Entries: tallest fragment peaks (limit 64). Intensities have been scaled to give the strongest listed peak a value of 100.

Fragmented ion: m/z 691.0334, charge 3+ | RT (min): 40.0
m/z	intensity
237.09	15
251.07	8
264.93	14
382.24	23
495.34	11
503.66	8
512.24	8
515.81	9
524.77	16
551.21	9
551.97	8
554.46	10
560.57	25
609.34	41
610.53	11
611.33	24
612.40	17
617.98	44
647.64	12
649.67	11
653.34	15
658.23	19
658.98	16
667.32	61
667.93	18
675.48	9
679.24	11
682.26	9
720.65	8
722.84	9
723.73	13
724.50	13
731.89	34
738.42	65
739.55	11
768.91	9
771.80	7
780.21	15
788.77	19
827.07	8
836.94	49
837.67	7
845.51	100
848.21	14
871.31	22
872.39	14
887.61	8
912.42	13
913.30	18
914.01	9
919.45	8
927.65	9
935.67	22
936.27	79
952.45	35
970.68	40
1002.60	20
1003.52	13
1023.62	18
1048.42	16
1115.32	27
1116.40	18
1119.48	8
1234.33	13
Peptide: TVNLPHDATVADVENIHLL (0.99)
Modified residues: none; Theoretical neutral mass: 2070.0746 Da; Error: +1.8 ppm; Share of listed intensity explained: 55%; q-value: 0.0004
Labelled peaks:
382.24,y3
495.34,y4
512.24,y9(2+)
515.81,b10-H2O(2+)
524.77,b10(2+)
560.57,b11(2+)
609.34,y5
610.53,y5 iso1
617.98,b12(2+)
647.64,b18(3+) or y12(2+)
667.32,b13(2+)
722.84,b14-H2O(2+)
731.89,b14(2+)
738.42,y6
739.55,y6 iso1
788.77,b15(2+)
845.51,b16(2+)
914.01,b17(2+)
936.27,y17(2+)
952.45,y8
970.68,b18(2+)
1023.62,y9
1048.42,b10
1119.48,b11

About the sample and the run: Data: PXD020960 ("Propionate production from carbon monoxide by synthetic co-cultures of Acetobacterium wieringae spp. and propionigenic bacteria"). The study covers Acetobacterium wieringae and Anaerotignum neopropionicum DSM 3847. Conditions of this sample: strain: Acetobacterium wieringae strain JM + Anaerotignum neopropionicum DSM 3847; material: cell pellet; treatment: carbon monoxide with 20 mM acetate; medium: basal medium with 1 mM formate, 0.1 g/L yeast extract, 20 mM acetate, CO/N2/CO2 (50:30:20) headspace; time: day 4; extract: SDS lysate, in-gel trypsin digest; fraction: gel slice 1. Proteolysis: trypsin. MS2 spectra: CID, acquired on LTQ Orbitrap. Fragment masses are of low resolution, good to about 0.5 m/z.